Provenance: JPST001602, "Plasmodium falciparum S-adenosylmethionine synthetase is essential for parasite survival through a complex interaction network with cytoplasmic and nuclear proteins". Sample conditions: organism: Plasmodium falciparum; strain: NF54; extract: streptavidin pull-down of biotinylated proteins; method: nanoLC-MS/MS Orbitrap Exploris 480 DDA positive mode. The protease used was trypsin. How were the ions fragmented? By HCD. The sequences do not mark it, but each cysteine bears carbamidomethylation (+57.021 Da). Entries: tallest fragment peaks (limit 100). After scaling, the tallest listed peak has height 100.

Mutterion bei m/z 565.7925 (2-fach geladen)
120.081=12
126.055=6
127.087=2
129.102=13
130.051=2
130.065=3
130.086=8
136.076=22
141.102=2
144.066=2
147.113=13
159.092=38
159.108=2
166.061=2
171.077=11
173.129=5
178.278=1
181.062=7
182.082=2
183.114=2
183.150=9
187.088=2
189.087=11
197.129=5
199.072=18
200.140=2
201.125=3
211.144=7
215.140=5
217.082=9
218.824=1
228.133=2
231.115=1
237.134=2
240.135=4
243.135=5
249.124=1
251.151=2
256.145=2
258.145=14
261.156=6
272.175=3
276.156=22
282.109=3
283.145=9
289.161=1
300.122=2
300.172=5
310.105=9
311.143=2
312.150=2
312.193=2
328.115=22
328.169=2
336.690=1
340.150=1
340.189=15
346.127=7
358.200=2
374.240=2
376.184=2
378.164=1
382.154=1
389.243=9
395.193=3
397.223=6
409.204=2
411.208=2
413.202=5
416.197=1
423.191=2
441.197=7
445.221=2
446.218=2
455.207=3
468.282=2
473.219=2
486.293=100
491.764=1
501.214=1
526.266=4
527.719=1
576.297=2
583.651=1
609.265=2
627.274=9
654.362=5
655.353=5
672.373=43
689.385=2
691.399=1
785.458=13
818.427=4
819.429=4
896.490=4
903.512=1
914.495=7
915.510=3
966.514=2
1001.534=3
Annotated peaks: 147.113 y1 | 276.156 y2 | 389.243 y3 | 486.293 y4 | 672.373 y5 | 336.690 y5^2 | 785.458 y6 | 914.495 y7 | 1001.534 y8 | 217.082 b2 | 346.127 b3 | 129.102 y1-H2O | 130.086 y1-NH3 | 258.145 y2-H2O | 468.282 y4-H2O | 654.362 y5-H2O | 655.353 y5-NH3 | 896.490 y7-H2O | 199.072 b2-H2O | 328.115 b3-H2O | 441.197 b4-H2O | 627.274 b5-H2O | 189.087 a2 | 183.150 PI-CO internal | 211.144 PI internal | 215.140 EL-CO internal | 243.135 EL internal | 272.175 LW-CO internal | 300.172 LW internal | 340.189 PIE internal | 397.223 LWP internal | 526.266 ELWP internal | 159.092 W immonium
Leading candidate: ESELWPIEK, 0.99
Monoisotopic mass: 1129.5655 Da; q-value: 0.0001; Observed mass: 1129.570 Da; Order not fixed by the main ion series: none